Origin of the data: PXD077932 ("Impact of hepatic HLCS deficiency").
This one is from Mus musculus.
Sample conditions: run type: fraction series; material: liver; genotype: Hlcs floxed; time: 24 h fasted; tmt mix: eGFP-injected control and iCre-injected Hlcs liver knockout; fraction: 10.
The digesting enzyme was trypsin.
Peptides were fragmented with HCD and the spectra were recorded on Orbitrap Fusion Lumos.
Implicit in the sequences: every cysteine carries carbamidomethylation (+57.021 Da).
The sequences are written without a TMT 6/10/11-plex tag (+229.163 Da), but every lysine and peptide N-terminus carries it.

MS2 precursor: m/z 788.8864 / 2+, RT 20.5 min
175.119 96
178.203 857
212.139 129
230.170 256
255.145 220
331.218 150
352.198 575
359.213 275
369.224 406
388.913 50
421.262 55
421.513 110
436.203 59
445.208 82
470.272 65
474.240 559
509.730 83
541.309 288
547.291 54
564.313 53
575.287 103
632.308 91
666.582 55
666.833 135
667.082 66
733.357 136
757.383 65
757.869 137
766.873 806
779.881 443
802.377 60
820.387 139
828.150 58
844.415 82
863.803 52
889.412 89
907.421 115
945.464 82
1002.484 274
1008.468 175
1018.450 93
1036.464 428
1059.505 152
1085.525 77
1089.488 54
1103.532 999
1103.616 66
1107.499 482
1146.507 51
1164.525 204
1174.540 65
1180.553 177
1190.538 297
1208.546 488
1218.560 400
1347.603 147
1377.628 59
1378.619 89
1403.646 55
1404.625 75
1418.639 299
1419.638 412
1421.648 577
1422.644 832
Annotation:
  175.119 y1
  369.224 y3
  470.272 y4
  541.309 y5
  757.383 y7
  844.415 y8
  945.464 y9
  1002.484 y10
  1103.532 y11
  1218.560 y12
  359.213 b1
  474.240 b2
  575.287 b3
  632.308 b4
  733.357 b5
  820.387 b6
  907.421 b7
  1036.464 b8
  1107.499 b9
  1208.546 b10
  255.145 y2-NH3
  352.198 y3-NH3
  1085.525 y11-H2O
  802.377 b6-H2O
  889.412 b7-H2O
  1018.450 b8-H2O
  1089.488 b9-H2O
  1190.538 b10-H2O
  331.218 a1
  547.291 a3
  1008.468 a8
  1180.553 a10
  779.881 prec-H2O²⁺
  230.170 cleaved tag
Sequences that fit:
#1 EDTGTSSEATPPR | 99%
PTMs: only the fixed ones; Monoisotopic mass: 1575.7579 Da; Error: +0.2 ppm; Share of listed intensity explained: 59%; Organism: Mus musculus; Order not shown by the fragments: none